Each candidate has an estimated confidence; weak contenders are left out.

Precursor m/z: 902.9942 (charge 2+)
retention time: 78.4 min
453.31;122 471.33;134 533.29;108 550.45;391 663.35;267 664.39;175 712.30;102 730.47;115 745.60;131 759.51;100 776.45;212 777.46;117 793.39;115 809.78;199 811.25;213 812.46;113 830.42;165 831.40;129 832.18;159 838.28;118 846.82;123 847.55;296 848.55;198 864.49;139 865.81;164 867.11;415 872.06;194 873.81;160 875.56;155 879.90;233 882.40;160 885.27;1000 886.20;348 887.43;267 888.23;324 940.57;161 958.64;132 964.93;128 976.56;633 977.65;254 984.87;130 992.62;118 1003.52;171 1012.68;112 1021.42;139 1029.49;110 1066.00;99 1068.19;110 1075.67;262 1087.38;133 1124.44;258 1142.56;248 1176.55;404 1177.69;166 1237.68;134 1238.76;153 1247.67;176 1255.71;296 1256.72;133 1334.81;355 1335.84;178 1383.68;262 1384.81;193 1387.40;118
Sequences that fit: {"GLTGAASATVEALIQQFK": "99%"}
Modified residues: none; Formula: C80H133N21O26; Precursor mass error: +0.4 ppm; Explained intensity: 47%; Neutral mass: 1803.974 Da; Cleavage: one end was not made by the enzyme; Residues whose order the peaks leave open: G1-A6, Q16-K18
Assigned peaks: b6-H2O 453.31; b6 471.33; y4-NH3 533.29; y4 550.45; y5 663.35; b9-H2O 712.30; b9 730.47; y6 776.45; y6+i 777.46; y7 847.55; y7+i 848.55; b11-H2O 940.57; b11 or y8-H2O 958.64; y8 976.56; y8+i 977.65; b12 1029.49; y9 1075.67; b13 1142.56; y10 1176.55; y10+i 1177.69; b14-H2O 1237.68; y11 1247.67; b14 1255.71; b14+i 1256.72; y12 1334.81; y12+i 1335.84; b15 1383.68; b15+i 1384.81

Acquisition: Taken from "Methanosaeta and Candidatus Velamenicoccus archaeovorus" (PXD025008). Sample details: run type: fraction series; organism: Methanosaeta and Candidatus Velamenicoccus archaeovorus (enrichment culture); material: cells; medium: methanogenic medium with limonene as carbon source; fraction: gel slice 01. Enzymatic digestion was performed using trypsin. Data were collected with CID fragmentation on LTQ Orbitrap Velos. Fragments were measured at unit resolution, so match them within 0.5 m/z.